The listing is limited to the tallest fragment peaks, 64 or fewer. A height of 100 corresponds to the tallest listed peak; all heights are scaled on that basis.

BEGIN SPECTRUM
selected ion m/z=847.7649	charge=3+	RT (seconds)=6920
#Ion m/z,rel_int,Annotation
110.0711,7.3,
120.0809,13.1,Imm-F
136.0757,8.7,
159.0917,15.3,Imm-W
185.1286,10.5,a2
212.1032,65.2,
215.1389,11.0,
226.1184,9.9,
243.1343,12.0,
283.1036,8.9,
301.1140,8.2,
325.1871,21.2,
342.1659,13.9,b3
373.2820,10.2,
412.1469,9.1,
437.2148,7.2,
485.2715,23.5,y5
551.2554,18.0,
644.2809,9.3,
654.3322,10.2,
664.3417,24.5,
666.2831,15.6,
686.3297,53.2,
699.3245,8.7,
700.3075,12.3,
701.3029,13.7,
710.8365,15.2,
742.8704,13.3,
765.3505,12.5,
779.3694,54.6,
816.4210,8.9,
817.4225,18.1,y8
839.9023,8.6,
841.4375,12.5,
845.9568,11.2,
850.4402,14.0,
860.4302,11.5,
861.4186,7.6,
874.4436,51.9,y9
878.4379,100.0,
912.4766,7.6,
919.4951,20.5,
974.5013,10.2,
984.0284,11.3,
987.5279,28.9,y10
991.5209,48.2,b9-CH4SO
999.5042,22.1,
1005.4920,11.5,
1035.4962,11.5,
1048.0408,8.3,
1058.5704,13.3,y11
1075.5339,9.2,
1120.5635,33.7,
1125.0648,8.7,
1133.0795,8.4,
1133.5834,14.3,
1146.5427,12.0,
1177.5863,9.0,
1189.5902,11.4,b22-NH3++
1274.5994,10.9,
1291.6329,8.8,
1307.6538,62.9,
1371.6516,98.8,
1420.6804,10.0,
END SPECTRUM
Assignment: [Acetyl]-AVEVQNKPM[Oxidation]IEWALGGFQPSGPK - very low, 30%; else something unlisted - medium, 70%
Observed mass: 2540.273 Da

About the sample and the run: The sample under study is from Homo sapiens. Cross-linking mass spectrometry of recombinant DNMT3A1 (residues 1-427) bound to H3Kc36me2-modified nucleosomes, to map the interfaces between the methyltransferase and the nucleosome. All runs come from one cross-linked complex and are repeat injections or replicates, with no condition groups. Recorded for this sample: material: recombinant DNMT3A1 (1-427) in complex with H3Kc36me2 nucleosomes; treatment: EDC/sulfo-NHS cross-linking; extract: gel bands above DNMT3A1 1-427, tryptic digest. The sample was digested using trypsin. Instrument of acquisition: Orbitrap Fusion Lumos.